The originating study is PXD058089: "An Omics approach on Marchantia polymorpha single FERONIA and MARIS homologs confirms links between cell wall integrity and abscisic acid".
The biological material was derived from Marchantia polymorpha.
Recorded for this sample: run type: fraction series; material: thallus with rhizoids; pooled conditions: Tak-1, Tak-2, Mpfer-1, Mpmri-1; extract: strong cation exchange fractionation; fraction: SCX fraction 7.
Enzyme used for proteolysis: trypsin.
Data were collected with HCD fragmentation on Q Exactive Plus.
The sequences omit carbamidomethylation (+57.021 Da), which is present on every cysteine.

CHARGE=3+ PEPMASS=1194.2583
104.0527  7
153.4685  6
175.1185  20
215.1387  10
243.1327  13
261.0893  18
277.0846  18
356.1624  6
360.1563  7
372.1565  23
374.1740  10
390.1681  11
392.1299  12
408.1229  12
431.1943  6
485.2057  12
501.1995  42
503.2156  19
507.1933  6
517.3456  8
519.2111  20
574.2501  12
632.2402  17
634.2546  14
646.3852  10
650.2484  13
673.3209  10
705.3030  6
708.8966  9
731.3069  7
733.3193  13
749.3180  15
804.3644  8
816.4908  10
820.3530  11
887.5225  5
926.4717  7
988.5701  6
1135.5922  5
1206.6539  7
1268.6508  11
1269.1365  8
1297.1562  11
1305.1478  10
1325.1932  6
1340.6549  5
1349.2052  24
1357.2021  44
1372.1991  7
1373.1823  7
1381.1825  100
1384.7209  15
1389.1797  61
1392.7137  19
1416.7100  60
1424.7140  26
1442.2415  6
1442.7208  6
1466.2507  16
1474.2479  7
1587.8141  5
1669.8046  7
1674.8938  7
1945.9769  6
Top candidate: EIM(ox)EMVAPAGPMYQAGTLSGNPLAM(ox)TAGIETLKR
Match confidence: 75%
Other candidates: EIMEM(ox)VAPAGPMYQAGTLSGNPLAM(ox)TAGIETLKR (confidence 25%)
Positional isomers that this scan does not fully resolve.
Neutral mass: 3579.753 Da
Explained peaks, taking the likeliest candidate: 104.0527 M immonium; 175.1185 y1; 215.1387 a2; 243.1327 b2; 261.0893 int EM; 277.0846 int M(ox)E; 360.1563 int EMV; 372.1565 b3-H2O; 390.1681 b3; 408.1229 int M(ox)EM; 431.1943 int EMVA; 501.1995 b4-H2O; 507.1933 int M(ox)EMV; 517.3456 y4; 519.2111 b4; 632.2402 b5-H2O; 646.3852 y5; 650.2484 b5; 708.8966 y13^2+; 731.3069 b6-H2O; 749.3180 b6; 816.4908 y7; 820.3530 b7; 887.5225 y8; 988.5701 y9; 1135.5922 y10; 1206.6539 y11; 1268.6508 y24^2+; 1297.1562 y25^2+; 1349.2052 y27-CH4SO^2+; 1372.1991 y27-H2O^2+; 1381.1825 y27^2+; 1384.7209 y28-CH4SO^2+; 1416.7100 y28^2+; 1466.2507 y29^2+; 1669.8046 y32^2+; 1674.8938 y16